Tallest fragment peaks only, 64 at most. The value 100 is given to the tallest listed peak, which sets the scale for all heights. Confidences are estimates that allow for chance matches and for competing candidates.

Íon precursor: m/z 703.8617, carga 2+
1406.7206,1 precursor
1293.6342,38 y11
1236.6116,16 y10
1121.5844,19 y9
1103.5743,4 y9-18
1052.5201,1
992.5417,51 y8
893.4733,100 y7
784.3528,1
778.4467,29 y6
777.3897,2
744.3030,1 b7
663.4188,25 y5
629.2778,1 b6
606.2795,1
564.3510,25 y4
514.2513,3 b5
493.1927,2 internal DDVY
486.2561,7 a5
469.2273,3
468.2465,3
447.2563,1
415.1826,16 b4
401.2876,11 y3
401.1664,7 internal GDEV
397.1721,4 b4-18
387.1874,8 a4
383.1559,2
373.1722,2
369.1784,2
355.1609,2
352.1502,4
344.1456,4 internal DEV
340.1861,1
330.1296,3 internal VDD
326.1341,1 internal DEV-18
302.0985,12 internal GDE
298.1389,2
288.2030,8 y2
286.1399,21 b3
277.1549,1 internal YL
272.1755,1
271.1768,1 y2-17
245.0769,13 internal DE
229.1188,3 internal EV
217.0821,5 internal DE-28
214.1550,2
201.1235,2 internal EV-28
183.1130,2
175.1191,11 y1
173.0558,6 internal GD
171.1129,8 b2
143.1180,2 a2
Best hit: LGDEVDDVYLIR
Posterior probability: 0.99
Precursor mass error: -0.0 ppm
Explained intensity: 93%
Taxon: Mus musculus

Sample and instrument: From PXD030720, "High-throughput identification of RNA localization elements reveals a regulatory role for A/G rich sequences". Sampled organism(s): Mus musculus. Recorded for this sample: material: RNA pull-down eluate from differentiated neuronal cell lysate; extract: desthiobiotinylated RNA affinity purification. The digestion used trypsin. The instrument in this experiment was Q Exactive HF. The software merged each recognised isotope cluster into one peak at charge 1.